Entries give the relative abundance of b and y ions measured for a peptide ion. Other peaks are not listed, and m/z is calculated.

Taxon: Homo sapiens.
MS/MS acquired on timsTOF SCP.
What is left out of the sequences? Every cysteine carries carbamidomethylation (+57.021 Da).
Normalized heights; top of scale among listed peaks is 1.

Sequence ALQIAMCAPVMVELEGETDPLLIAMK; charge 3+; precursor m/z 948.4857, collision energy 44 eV
313.187|0.553(b3) 349.190|0.523(y3) 426.271|1.000(b4) 462.274|0.059(y4) 497.308|0.535(b5)
628.349|0.312(b6) 688.443|0.359(y6) 785.495|0.559(y7) 788.379|0.276(b7) 859.416|0.282(b8)
900.522|0.618(y8) 993.020|0.653(y18^2+) 1001.570|0.482(y9) 1055.538|0.447(b10) 1130.613|0.241(y10)
1187.634|0.294(y11) 1316.677|0.059(y12) 1414.689|0.441(b13) 1429.761|0.253(y13)

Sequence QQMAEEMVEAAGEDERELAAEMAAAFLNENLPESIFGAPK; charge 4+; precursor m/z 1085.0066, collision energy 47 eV
519.293|0.281(y5) 588.245|0.245(b5) 902.877|0.065(b16^2+) 945.504|0.669(y9) 1023.941|1.000(b18^2+)
1059.459|0.532(b19^2+) 1159.499|0.568(b21^2+) 1172.631|0.388(y11)

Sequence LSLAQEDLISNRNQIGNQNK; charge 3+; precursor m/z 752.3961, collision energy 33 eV
314.207|0.426(b3) 385.245|0.356(b4) 503.257|0.365(y4) 513.303|0.478(b5) 560.279|0.783(y5)
636.824|0.600(y11^2+) 642.346|0.600(b6) 673.363|0.583(y6) 693.366|0.974(y12^2+) 727.884|0.774(b13^2+)
757.373|0.200(b7) 848.455|0.669(b15^2+) 871.943|0.722(y15^2+) 935.972|0.948(y16^2+) 971.490|0.522(y17^2+)
1028.032|0.904(y18^2+) 1071.549|0.843(y19^2+) 1071.565|1.000(y9) 1184.616|0.078(b11)

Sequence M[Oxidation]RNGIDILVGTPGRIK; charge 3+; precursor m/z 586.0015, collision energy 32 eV
588.292|1.000(b5) 671.420|0.660(y6) 726.930|0.809(y14^2+) 728.441|0.436(y7) 816.403|0.702(b7)
827.510|0.638(y8)

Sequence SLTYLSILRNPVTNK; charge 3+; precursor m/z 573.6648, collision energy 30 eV
302.171|0.475(b3) 362.203|0.456(y3) 527.822|0.500(y9^2+) 571.338|0.673(y10^2+) 627.880|0.381(y11^2+)
672.367|0.698(y6) 709.412|0.629(y12^2+) 759.936|1.000(y13^2+) 828.469|0.346(y7) 941.553|0.411(y8)
1054.637|0.267(y9)

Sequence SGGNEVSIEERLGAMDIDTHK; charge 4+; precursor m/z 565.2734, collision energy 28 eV
284.172|0.083(y2) 316.125|0.222(b4) 364.682|0.496(y6^2+) 385.219|0.365(y3) 430.203|0.496(y7^2+)
445.168|0.259(b5) 465.721|0.444(y8^2+) 494.232|0.173(y9^2+) 500.246|0.271(y4) 544.236|0.256(b6)
613.330|0.297(y5) 628.824|0.361(y11^2+) 631.268|0.105(b7) 664.826|0.124(b13^2+) 693.346|1.000(y12^2+)
700.344|0.387(b14^2+) 728.357|0.248(y6) 757.867|0.436(y13^2+) 814.409|0.474(y14^2+) 857.925|0.421(y15^2+)
859.398|0.402(y7) 907.459|0.150(y16^2+) 987.456|0.143(y9)

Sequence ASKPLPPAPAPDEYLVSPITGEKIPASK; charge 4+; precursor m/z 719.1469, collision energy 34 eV
234.145|0.346(y2) 297.684|0.409(b6^2+) 346.211|0.649(b7^2+) 381.729|0.399(b8^2+) 384.224|0.327(b4)
402.235|0.043(y4) 430.255|0.702(b9^2+) 465.766|0.490(y9^2+) 465.774|0.457(b10^2+) 497.308|0.890(b5)
514.300|0.091(b11^2+) 515.319|0.188(y5) 570.835|0.673(y11^2+) 594.361|0.308(b6) 614.351|0.582(y12^2+)
636.335|0.461(b13^2+) 663.885|0.692(y13^2+) 691.414|0.336(b7) 717.867|0.404(b14^2+) 720.427|0.284(y14^2+)
762.451|0.385(b8) 772.456|0.221(y7) 801.959|0.351(y15^2+) 829.478|0.289(y8) 866.480|0.539(y16^2+)
867.459|0.356(b17^2+) 930.525|0.385(y9) 930.541|0.279(b10) 972.520|0.591(y18^2+) 972.527|0.548(b19^2+)
1008.038|0.433(y19^2+) 1056.565|1.000(y20^2+) 1140.662|0.457(y11) 1227.694|0.380(y12)